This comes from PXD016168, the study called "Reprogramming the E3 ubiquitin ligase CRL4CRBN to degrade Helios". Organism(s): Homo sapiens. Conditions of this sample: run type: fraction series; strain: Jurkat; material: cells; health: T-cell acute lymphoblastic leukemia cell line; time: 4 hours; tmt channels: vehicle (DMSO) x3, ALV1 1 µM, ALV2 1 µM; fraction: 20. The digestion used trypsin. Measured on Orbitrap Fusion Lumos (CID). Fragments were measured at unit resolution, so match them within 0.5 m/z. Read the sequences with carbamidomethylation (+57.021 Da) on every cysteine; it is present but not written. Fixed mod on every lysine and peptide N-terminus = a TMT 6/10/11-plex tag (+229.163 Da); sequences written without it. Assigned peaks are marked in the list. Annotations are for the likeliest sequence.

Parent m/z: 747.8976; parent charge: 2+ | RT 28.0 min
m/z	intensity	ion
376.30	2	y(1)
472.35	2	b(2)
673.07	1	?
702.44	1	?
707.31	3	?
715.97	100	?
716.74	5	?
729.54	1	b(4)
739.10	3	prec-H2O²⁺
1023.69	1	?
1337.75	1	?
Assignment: LEQENM[Oxidation]EK (prob. 90%)
Modifications: oxidation on M6; Calculated mass: 1493.7801 Da; Intensity explained: 6%; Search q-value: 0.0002; Organism: Homo sapiens; Measured neutral mass: 1493.781 Da; Order not fixed by the main ion series: L1-E2, Q3-E4, N5-E7